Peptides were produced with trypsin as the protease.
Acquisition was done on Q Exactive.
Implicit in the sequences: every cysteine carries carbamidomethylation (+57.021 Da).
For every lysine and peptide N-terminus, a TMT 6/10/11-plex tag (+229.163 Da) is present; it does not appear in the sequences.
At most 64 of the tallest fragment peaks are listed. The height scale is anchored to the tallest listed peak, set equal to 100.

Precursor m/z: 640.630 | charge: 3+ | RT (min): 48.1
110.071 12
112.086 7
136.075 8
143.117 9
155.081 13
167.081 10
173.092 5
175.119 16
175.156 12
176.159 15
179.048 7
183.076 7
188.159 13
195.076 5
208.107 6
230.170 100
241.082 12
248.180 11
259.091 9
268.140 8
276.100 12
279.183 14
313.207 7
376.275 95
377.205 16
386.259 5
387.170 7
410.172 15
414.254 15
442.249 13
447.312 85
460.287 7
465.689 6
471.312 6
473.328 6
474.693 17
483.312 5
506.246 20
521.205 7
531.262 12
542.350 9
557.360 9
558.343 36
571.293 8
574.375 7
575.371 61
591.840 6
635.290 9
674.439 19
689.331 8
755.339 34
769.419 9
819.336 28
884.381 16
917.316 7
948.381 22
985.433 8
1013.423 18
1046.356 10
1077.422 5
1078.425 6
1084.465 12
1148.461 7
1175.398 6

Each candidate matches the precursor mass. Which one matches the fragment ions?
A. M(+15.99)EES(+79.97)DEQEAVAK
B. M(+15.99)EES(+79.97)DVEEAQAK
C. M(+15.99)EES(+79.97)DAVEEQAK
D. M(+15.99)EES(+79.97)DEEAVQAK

Result: D, M(+15.99)EES(+79.97)DEEAVQAK.

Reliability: 99%
Fragment assignments: 230.170 = cleaved tag | 241.082 = internal EE-H2O | 259.091 = internal EE | 376.275 = y1 | 377.205 = b1 | 442.249 = b2-CH4SO | 447.312 = y2 | 506.246 = b2 | 557.360 = y3-H2O | 558.343 = y3-NH3 | 571.293 = b3-CH4SO | 575.371 = y3 | 635.290 = b3 | 674.439 = y4 | 819.336 = b5-H3PO4 | 917.316 = b5 | 948.381 = b6-H3PO4 | 1046.356 = b6 | 1077.422 = b7-H3PO4 | 1078.425 = b7-H3PO4 isotope | 1148.461 = b8-H3PO4 | 1175.398 = b7